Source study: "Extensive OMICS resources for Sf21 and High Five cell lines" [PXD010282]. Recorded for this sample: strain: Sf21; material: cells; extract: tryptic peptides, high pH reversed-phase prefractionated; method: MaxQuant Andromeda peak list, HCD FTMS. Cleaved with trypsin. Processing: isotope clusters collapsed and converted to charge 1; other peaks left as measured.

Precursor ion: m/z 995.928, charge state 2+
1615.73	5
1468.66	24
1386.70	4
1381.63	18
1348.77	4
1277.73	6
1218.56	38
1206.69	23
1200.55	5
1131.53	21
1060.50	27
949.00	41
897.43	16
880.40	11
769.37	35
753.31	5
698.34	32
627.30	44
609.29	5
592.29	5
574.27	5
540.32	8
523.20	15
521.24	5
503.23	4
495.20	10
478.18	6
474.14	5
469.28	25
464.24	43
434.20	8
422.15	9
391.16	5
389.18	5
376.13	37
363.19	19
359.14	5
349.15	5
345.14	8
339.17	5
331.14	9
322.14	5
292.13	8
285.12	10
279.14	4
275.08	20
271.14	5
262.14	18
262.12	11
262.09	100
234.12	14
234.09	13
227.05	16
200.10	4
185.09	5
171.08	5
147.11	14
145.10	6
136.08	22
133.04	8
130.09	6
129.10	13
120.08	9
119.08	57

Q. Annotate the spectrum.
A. y1 147.11, y2 262.14, y3 363.19, y4 464.24, y5 627.30, y6 698.34, y7 769.37, y8 897.43, y9 1060.50, y10 1131.53, y11 1218.56, y12 1381.63, y13 1468.66, y14 1615.73, b2 262.09, b3 376.13, b4 523.20, y1-H2O 129.10, y1-NH3 130.09, y5-H2O 609.29, y8-NH3 880.40, y11-H2O 1200.55, a2 234.09, a4 495.20, int(QA) 200.10, int(NF-CO) 234.12, int(NF) 262.12, int(QAA) 271.14, int(C[Carbamidomethyl]N) 275.08, int(YQ) 292.13, int(NFS-H2O) 331.14, int(NFS) 349.15, int(C[Carbamidomethyl]NF) 422.15, int(AYQA) 434.20, imm(F) 120.08, imm(C(cam)) 133.04, imm(Y) 136.08

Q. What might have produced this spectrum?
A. TC[Carbamidomethyl]NFSYSAYQAAYTTDK, probability 0.99

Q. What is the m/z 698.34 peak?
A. The ion at m/z 698.34 is y6, corresponding to the last 6 residues (AYTTDK), charge 1+.

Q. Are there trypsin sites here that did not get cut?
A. None present.

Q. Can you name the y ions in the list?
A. y1, y2, y3, y4, y5, y6, y7, y8, y9, y10, y11, y12, y13 and y14.

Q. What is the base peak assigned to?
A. That's b2 at m/z 262.09, in other words the first 2 residues (TC), charge 1+.